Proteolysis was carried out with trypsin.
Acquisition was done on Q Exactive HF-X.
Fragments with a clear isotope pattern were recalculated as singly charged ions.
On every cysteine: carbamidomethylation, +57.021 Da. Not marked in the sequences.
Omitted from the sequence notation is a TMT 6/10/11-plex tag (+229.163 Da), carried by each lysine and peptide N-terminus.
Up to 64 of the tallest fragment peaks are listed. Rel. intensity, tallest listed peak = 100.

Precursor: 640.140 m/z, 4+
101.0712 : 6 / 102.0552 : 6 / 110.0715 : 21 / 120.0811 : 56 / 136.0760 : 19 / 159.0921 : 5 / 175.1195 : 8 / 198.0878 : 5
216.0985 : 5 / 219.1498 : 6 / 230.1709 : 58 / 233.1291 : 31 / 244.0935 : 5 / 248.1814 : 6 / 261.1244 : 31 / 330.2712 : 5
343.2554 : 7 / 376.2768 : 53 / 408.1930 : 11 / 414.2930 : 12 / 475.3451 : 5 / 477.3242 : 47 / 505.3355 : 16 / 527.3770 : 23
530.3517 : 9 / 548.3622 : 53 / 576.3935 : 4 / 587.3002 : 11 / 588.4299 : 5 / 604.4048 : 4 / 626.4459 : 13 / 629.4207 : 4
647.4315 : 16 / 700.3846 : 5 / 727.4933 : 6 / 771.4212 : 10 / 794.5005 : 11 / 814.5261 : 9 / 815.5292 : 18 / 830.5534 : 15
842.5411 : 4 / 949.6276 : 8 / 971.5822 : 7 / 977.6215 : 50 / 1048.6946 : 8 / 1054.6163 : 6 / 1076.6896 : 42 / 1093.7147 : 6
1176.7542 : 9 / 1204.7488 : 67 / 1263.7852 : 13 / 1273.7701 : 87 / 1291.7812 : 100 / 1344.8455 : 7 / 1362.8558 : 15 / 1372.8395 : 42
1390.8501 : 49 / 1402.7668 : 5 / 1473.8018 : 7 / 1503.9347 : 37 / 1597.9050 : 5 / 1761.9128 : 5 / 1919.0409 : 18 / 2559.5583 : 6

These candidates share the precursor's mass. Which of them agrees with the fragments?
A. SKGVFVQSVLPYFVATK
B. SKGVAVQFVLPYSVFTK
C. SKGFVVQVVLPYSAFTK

SKGVFVQSVLPYFVATK, candidate A. The b and y ion matches total 13 for A, 3 for B and 5 for C.

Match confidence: 0.99
Fragment matches: y1 376.2768 | y2 477.3242 | y3 548.3622 | y4 647.4315 | y5 794.5005 | y7 1054.6163 | b4 830.5534 | b5 977.6215 | b6 1076.6896 | b7 1204.7488 | b8 1291.7812 | b9 1390.8501 | b10 1503.9347 | y3-H2O 530.3517 | y4-H2O 629.4207 | b8-H2O 1273.7701 | b9-H2O 1372.8395 | a5 949.6276 | a6 1048.6946 | a7 1176.7542 | a8 1263.7852 | a9 1362.8558 | internal-QS-H2O 198.0878 | internal-QS 216.0985 | internal-PY-CO 233.1291 | internal-PY 261.1244 | internal-PYF 408.1930 | imm(Q) 101.0712 | imm(F) 120.0811 | imm(Y) 136.0760 | intact tag 230.1709